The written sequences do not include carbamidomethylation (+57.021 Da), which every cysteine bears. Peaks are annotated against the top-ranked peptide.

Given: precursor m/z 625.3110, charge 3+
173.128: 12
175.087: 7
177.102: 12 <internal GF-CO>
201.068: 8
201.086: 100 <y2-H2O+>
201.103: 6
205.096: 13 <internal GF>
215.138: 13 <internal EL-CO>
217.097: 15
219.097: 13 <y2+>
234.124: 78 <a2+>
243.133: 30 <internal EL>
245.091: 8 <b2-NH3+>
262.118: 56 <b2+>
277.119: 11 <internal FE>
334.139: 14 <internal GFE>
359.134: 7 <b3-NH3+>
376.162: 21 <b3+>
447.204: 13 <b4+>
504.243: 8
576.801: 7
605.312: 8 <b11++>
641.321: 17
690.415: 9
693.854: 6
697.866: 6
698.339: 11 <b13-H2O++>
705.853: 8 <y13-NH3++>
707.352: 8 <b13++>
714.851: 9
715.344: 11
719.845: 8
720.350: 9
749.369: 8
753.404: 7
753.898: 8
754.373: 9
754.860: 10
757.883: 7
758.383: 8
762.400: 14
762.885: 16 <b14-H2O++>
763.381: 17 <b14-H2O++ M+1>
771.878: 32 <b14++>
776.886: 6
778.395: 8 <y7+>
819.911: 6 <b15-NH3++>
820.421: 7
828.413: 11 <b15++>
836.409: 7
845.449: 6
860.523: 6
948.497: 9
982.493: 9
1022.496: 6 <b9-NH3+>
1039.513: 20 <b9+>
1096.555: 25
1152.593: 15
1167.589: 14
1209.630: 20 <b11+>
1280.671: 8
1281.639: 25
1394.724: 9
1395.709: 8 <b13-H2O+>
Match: NFNAGGHK[GG]VGLGFELEA (99%)
Precursor error: -0.4 ppm
Backbone bonds with an ion: 9 of 16
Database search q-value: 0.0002
Protein: Non-selective voltage-gated ion channel VDAC3 (Vdac3, Q60931)
Organism: Mus musculus
Order not fixed by the main ion series: N1-F2, G5-V9, G12-F13, E16-A17

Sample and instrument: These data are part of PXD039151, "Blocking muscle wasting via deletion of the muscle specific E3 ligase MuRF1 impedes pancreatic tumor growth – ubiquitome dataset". Sample origin: Mus musculus. Sample details: material: tibialis anterior muscle (pooled); extract: diGly (K-ε-GG) ubiquitin remnant peptide enrichment. Enzyme used for proteolysis: trypsin. MS2 spectra: HCD, acquired on Orbitrap Fusion Lumos.